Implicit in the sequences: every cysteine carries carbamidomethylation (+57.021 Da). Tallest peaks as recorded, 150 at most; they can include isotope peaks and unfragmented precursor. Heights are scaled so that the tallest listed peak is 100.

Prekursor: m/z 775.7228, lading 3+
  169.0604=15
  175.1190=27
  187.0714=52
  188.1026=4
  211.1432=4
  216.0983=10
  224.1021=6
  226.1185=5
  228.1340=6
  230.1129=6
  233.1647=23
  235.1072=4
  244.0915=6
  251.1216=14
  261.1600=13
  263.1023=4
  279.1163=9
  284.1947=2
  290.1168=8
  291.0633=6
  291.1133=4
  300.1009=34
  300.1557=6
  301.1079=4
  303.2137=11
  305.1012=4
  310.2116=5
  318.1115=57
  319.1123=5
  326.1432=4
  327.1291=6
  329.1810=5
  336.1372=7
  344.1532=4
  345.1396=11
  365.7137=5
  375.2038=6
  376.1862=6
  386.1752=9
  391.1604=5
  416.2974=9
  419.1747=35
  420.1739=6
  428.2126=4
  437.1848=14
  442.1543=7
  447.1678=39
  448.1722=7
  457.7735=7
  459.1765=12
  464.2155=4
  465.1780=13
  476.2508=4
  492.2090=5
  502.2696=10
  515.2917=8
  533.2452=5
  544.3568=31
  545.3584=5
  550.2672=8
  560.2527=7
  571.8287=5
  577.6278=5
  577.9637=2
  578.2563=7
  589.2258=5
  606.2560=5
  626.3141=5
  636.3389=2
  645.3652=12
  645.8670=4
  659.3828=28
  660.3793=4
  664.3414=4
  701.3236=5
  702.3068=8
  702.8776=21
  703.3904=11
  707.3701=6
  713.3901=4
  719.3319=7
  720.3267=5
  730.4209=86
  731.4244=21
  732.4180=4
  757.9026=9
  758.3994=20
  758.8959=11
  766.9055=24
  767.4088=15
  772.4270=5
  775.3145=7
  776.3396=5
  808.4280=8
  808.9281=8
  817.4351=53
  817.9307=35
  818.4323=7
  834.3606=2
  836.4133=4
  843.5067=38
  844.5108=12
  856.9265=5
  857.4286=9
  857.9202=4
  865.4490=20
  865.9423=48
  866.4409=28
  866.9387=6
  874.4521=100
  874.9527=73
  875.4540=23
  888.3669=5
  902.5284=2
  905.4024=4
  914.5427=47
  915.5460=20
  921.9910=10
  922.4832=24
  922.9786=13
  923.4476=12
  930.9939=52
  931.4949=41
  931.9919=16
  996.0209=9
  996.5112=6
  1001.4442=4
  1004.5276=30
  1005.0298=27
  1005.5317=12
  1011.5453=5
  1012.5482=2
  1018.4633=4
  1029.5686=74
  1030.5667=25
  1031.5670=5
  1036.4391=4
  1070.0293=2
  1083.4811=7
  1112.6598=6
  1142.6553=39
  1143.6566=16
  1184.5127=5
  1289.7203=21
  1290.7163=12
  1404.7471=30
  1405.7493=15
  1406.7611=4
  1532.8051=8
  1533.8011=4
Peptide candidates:
1. EGMFLNTQDFLDAIADQLKR, 0.99
Theoretical neutral mass: 2324.1471 Da
Mass error: -0.2 ppm
Share of listed intensity explained: 84%
Source protein: Isocitrate dehydrogenase [NADP] (PSYICH_LOCUS5210, A0A9P0CM69)
Location: 420-439
Order taken from the database: E1-G2
Peak assignments:
- b2-H2O, 169.0604
- y1, 175.1190
- b2, 187.0714
- NT-CO internal, 188.1026
- NT internal, 216.0983
- LN internal, 228.1340
- TQ internal, 230.1129
- FL-CO internal, 233.1647
- DF-CO internal, 235.1072
- QD internal, 244.0915
- MF-CO internal, 251.1216
- FL internal, 261.1600
- DF internal, 263.1023
- MF internal, 279.1163
- a3, 290.1168
- b3-H2O, 300.1009
- LDA internal, 300.1557
- y2, 303.2137
- b3, 318.1115
- b3 13C, 319.1123
- TQD-H2O internal, 327.1291
- LNT internal, 329.1810
- GMF internal, 336.1372
- TQD internal, 345.1396
- y6++, 365.7137
- FLN internal, 375.2038
- DFL internal, 376.1862
- QDF internal, 391.1604
- y3, 416.2974
- IADQ internal, 428.2126
- a4, 437.1848
- b4-H2O, 447.1678
- b4-H2O 13C, 448.1722
- y8++, 457.7735
- b4, 465.1780
- FLNT internal, 476.2508
- TQDF internal, 492.2090
- y9++, 515.2917
- y4, 544.3568
- y4 13C, 545.3584
- b5-H2O, 560.2527
- y10++, 571.8287
- y11++, 645.3652
- y11++ 13C, 645.8670
- y5, 659.3828
- y12++, 702.8776
- y6-NH3, 713.3901
- y6, 730.4209
- y6 13C, 731.4244
- y13-H2O++, 757.9026
- y13-NH3++, 758.3994
- y13-NH3++ 13C, 758.8959
- y13++, 766.9055
- y13++ 13C, 767.4088
- y14-H2O++, 808.4280
- y14-H2O++ 13C, 808.9281
- y14++, 817.4351
- y14++ 13C, 817.9307
- y14++ 13C2, 818.4323
- y7, 843.5067
- y7 13C, 844.5108
- y15-H2O++, 865.4490
- y15-NH3++, 865.9423
- y15-NH3++ 13C, 866.4409
- y15-NH3++ 13C2, 866.9387
- y15++, 874.4521
- y15++ 13C, 874.9527
- y15++ 13C2, 875.4540
- y8, 914.5427
- y8 13C, 915.5460
- y16-H2O++, 921.9910
- y16-NH3++, 922.4832
- y16-NH3++ 13C, 922.9786
- y16++, 930.9939
- y16++ 13C, 931.4949
- y16++ 13C2, 931.9919
- y17-NH3++, 996.0209
- y17++, 1004.5276
- y17++ 13C, 1005.0298
- y17++ 13C2, 1005.5317
- y9, 1029.5686
- y9 13C, 1030.5667
- y9 13C2, 1031.5670
- b9, 1036.4391
- y10, 1142.6553
- y10 13C, 1143.6566
- y11, 1289.7203
- y11 13C, 1290.7163
- y12, 1404.7471
- y12 13C, 1405.7493
- y12 13C2, 1406.7611
- y13, 1532.8051
- y13 13C, 1533.8011

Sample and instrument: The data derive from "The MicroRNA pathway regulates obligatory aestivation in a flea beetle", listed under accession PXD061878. This sample is of Psylliodes chrysocephalus origin. Experimental condition: material: whole body, adult females (pool of 4). The protein sample was treated with trypsin for digestion. The mass spectrometer used was Q Exactive, with HCD as the fragmentation method.